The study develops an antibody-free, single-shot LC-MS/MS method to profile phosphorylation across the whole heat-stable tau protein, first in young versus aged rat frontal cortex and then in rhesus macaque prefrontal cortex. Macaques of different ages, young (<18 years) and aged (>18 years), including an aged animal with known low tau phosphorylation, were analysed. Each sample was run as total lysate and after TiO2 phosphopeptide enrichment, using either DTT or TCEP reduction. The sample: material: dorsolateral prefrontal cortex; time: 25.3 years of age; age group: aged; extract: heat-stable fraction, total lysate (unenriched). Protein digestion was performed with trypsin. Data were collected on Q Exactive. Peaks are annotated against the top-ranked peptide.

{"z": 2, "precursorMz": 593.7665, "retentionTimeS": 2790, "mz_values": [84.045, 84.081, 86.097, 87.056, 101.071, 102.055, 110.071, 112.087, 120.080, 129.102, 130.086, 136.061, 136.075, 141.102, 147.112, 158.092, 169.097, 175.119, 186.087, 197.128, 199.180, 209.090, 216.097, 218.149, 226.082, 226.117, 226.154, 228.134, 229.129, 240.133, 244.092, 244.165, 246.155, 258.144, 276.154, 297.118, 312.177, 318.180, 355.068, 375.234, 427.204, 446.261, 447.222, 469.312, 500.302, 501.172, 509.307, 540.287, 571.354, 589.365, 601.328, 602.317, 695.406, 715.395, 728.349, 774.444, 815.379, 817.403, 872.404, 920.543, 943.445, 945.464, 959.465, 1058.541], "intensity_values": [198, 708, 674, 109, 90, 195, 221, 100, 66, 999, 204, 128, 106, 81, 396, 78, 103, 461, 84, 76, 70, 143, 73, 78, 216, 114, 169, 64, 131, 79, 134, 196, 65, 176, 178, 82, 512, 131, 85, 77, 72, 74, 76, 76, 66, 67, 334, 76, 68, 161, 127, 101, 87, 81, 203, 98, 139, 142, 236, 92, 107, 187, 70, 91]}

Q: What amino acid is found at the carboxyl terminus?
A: R (arginine).

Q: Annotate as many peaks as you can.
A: 175.119 [y1 +R]; 312.177 [y2 +H]; 427.204 [y3 +D]; 540.287 [y4 +L]; 728.349 [y6 +GM]; 815.379 [y7 +S]; 872.404 [y8 +G]; 943.445 [y9 +A]; 244.092 [b2 +EN]; 158.092 [y1-17]; 226.082 [b2-18]; 297.118 [b3-18]; 102.055 [a1]; 216.097 [a2]; 84.045 [imm E-18]; 86.097 [imm L/I]; 87.056 [imm N]; 110.071 [imm H]; 112.087 [imm R-17]

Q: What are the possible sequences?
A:
  ENAGSGMLDHR [very high, 99%]

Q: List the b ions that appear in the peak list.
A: b2.